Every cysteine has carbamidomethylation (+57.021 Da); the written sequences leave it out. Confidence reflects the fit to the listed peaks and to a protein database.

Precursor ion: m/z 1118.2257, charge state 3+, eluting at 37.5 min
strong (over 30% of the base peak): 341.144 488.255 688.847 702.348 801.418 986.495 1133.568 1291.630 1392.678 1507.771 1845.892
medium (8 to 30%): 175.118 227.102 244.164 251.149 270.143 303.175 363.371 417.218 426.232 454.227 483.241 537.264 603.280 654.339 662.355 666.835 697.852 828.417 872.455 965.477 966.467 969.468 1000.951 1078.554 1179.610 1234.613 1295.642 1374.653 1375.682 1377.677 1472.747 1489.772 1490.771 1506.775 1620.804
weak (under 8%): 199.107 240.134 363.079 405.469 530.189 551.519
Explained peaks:
- 175.118: y1
- 199.107: internal PE-CO
- 227.102: internal PE
- 240.134: b2-H2O
- 251.149: internal IH
- 303.175: y2
- 341.144: internal PEN
- 417.218: y3
- 426.232: internal QSLP
- 454.227: internal LPEN
- 483.241: b8²⁺
- 488.255: y4
- 603.280: y5
- 654.339: b11²⁺
- 688.847: b12-H2O²⁺
- 697.852: b12²⁺
- 702.348: y6
- 801.418: y7
- 828.417: b7
- 872.455: y8
- 965.477: b8
- 969.468: y9-NH3
- 986.495: y9
- 1078.554: b9
- 1133.568: y10
- 1179.610: b10
- 1234.613: y11
- 1291.630: y12
- 1377.677: b12-NH3
- 1392.678: y13
- 1489.772: b13-H2O
- 1490.771: b13-H2O iso1
- 1507.771: b13
- 1845.892: y17
Best match: KENNQTIHLTQSLPENITGTFNAVVDANQR
Confidence: 0.99
Other possibilities: none
Mods: none
Chemical formula: C142H230N44O50
Monoisotopic mass: 3351.6807 Da
Mass error: -7.6 ppm
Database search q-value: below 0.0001
Protein: Alanine--tRNA ligase (alaS, A5FIP9)
Taxon: Flavobacterium johnsoniae
Observed mass: 3351.655 Da
Order taken from the database: K1-I7, P14-I17

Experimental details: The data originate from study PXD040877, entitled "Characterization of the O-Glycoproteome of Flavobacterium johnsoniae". The origin of the sample is Flavobacterium johnsoniae UW101. Cells fractionated into membrane, soluble and culture fluid; SDS-PAGE, 12 gel bands excised, in-gel trypsin digestion; label-free LC-MS/MS on Orbitrap Fusion Lumos. Experimental condition: strain: UW101; material: soluble fraction; extract: SDS-PAGE gel bands, trypsin digest. Digestion was done with trypsin. The data come from Orbitrap Fusion Lumos.